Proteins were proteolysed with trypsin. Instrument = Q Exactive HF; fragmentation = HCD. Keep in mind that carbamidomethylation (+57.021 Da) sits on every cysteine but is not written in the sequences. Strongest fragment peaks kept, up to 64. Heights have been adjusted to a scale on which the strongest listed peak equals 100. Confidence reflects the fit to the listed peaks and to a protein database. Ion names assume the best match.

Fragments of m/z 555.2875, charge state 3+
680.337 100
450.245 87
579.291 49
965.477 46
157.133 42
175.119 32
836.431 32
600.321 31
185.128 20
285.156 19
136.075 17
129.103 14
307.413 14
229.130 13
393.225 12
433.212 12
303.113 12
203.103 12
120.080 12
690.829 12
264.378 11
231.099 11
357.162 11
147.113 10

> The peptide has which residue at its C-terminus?
That is arginine (R).

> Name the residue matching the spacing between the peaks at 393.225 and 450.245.
Subtraction gives 57.020, which matches the residue mass of glycine (G) (57.021).

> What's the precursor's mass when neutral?
1662.841 Da. Working: subtract the proton mass 1.00728 from the m/z, then multiply by 3.

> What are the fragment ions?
{"175.119": "y1 +R", "393.225": "y3 +FA", "450.245": "y4 +G", "579.291": "y5 +E", "680.337": "y6 +T", "836.431": "y8 +GV", "965.477": "y9 +E", "185.128": "b2 +AL", "600.321": "b6", "229.130": "y2-NH3", "433.212": "y4-NH3", "157.133": "a2", "203.103": "internal-TE-CO", "231.099": "internal-TE", "285.156": "internal-IGN", "303.113": "internal-GNM", "120.080": "imm F"}

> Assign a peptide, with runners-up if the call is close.
ALIGNMVEGVTEGFAR
How sure: very high, 99%
Next best: none

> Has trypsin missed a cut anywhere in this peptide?
Missed sites: 0.

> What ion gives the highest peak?
Ion: y6. m/z: 680.337. Corresponds to the last 6 residues (TEGFAR), charge 1+.